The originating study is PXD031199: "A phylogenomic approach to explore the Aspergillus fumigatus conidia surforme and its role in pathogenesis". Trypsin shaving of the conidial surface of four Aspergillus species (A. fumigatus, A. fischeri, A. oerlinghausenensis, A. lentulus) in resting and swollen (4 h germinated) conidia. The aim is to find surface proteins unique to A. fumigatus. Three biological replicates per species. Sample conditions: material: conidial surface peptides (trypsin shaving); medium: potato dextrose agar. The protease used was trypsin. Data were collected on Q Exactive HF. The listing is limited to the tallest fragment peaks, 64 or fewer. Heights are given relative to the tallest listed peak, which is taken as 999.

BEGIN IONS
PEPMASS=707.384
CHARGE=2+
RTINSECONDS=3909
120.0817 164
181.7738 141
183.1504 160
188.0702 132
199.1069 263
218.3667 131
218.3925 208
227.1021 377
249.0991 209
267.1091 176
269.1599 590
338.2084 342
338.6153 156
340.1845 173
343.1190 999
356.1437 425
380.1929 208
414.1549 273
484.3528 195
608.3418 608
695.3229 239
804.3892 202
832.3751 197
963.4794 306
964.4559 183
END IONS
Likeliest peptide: [-17.0265]-QILLPEEPIEHI - high, 90%
Formula: C66H104N14O20 | Intensity explained: 41% | Bond coverage: 4 of 11 | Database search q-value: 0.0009
Peak labels:
y5 608.3418
y2 269.1599
internal-PEE 356.1437
b3 338.2084
y8 963.4794
internal-PEEPIE 695.3229
y3-H2O 380.1929
internal-LPE 340.1845